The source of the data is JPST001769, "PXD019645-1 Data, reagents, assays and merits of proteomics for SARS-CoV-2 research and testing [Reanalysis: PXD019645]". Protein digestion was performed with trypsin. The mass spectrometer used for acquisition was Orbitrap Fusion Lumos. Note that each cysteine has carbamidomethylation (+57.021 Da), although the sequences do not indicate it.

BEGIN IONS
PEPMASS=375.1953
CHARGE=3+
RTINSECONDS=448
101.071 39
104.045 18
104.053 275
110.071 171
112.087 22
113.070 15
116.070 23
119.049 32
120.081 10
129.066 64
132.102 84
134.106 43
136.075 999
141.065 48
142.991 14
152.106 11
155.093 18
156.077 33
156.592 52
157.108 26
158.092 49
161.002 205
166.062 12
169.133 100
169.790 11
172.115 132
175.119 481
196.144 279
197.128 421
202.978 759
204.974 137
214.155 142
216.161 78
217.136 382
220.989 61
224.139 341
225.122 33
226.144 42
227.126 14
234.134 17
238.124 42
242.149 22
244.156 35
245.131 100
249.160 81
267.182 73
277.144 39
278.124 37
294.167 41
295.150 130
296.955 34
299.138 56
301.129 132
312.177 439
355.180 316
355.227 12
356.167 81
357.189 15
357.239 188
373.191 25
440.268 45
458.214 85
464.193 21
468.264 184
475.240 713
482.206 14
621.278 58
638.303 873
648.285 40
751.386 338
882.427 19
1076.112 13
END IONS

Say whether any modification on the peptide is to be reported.
Nope.

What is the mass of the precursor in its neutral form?
Computed: 1122.564 Da. Method: (m/z − 1.00728) × 3.

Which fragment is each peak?
101.07 a1, 104.05 immonium M, 110.07 immonium H, 112.09 immonium R-NH3, 136.08 immonium Y, 156.59 y2²⁺, 157.11 y1-H2O, 158.09 y1-NH3, 175.12 y1, 214.16 a2, 217.14 int(LM-CO), 224.14 b2-H2O, 225.12 b2-NH3, 238.12 y3²⁺, 242.15 b2, 245.13 int(LM), 294.17 y2-H2O, 295.15 y2-NH3, 301.13 int(YH), 312.18 y2, 355.18 b3-H2O, 356.17 b3-NH3, 373.19 b3, 458.21 y3-NH3, 464.19 int(YYH), 468.26 b4-H2O, 475.24 y3, 621.28 y4-NH3, 638.30 y4, 751.39 y5, 882.43 y6

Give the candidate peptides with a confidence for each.
1. QLMLYYHR	99%

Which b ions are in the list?
b2 and b3.

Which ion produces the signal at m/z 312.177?
The ion observed at m/z 312.177 is y2. It represents the last 2 residues (HR), charge 1+.

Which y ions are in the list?
y1, y2, y3, y4, y5 and y6.

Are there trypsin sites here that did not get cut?
Count: 0.